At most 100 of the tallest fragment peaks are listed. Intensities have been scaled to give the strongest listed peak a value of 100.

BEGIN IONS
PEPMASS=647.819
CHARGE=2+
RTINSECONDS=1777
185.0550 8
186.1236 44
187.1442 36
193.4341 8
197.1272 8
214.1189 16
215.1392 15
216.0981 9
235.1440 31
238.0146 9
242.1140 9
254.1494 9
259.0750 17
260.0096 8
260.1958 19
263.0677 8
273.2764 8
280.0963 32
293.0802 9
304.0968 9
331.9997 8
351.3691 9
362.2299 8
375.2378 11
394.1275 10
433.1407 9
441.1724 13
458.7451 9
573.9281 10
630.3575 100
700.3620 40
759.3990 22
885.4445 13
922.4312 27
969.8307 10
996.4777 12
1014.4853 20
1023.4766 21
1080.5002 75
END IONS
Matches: {"LTGTM[+31.9898]EPASLSR": "probable, 90%"}
Chemical formula: C52H91N15O21S | Monoisotopic mass: 1293.6235 Da | Share of listed intensity explained: 47% | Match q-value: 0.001 | Protein's organism: Chlorobaculum tepidum | Neutral mass: 1293.623 Da | Stretches of unproven order: L1-T2, P7-S9, L10-R12
Fragment assignments: 187.1442 is a2 | 197.1272 is b2-H2O | 215.1392 is b2 | 254.1494 is b3-H2O | 293.0802 is internal M[+31.9898]E | 375.2378 is y3 | 394.1275 is internal TM[+31.9898]E | 630.3575 is y6 | 759.3990 is y7 | 922.4312 is y8 | 1023.4766 is y9 | 1080.5002 is y10

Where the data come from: Material from Chlorobaculum tepidum TLS was analysed. Sample conditions: material: extracellular sulfur globules; time: 40 hours post incubation. Proteins were cut into peptides with trypsin. Precursor fragmentation: HCD.